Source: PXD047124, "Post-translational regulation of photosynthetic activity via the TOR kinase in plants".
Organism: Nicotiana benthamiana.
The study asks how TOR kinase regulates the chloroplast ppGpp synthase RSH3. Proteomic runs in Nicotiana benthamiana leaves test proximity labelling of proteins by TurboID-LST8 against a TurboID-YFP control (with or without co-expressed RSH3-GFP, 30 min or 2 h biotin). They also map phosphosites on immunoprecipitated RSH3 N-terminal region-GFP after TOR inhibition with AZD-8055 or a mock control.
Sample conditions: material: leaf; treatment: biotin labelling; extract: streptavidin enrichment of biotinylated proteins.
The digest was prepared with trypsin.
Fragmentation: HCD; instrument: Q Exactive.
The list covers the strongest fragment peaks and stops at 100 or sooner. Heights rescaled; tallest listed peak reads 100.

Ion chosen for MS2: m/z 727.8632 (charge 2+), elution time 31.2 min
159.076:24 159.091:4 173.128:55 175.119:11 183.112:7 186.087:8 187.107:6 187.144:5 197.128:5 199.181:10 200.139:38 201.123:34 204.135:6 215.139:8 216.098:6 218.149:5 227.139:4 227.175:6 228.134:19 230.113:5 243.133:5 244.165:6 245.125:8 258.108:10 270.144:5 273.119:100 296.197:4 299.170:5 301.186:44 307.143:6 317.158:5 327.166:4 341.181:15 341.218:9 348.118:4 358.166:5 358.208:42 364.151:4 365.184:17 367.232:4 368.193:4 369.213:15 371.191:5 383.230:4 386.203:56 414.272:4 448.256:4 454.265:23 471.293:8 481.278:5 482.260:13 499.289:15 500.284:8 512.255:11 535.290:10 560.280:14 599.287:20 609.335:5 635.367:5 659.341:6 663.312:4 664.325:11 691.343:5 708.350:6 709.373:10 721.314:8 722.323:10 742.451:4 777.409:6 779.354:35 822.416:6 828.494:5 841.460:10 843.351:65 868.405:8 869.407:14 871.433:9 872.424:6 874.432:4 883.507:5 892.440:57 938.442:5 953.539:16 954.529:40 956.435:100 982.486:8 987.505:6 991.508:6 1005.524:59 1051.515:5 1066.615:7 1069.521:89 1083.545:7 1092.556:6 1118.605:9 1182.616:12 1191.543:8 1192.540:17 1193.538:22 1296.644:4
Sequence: SANILLDESFM[Oxidation]AK - confident
Modifications: oxidation on M11
Formula: C63H103N15O22S
Monoisotopic mass: 1453.7123 Da
Mass error: -0.3 ppm
Intensity explained: 61%
Bond coverage: 9 of 12
Stretches of unproven order: S1-A2, D7-E8, A12-K13
Annotation: 273.119 [b3], 956.435 [y8], 1069.521 [y9], 843.351 [y7], 1005.524 [y9-CH4SO], 892.440 [y8-CH4SO], 386.203 [b4], 301.186 [y3-CH4SO], 358.208 [a4], 200.139 [y2-H2O], 779.354 [y7-CH4SO], 201.123 [y2-NH3], 159.076 [b2], 599.287 [y5], 365.184 [y3], 499.289 [b5], 482.260 [b5-NH3], 1182.616 [y10], 664.325 [y6-CH4SO], 512.255 [y4], 535.290 [y5-CH4SO], 1118.605 [y10-CH4SO], 341.218 [NIL internal], 471.293 [a5], 245.125 [a3], 1051.515 [y9-H2O], 299.170 [ANI internal], 218.149 [y2], 481.278 [b5-H2O], 448.256 [y4-CH4SO], 1296.644 [y11], 368.193 [b4-H2O], 364.151 [ESF internal]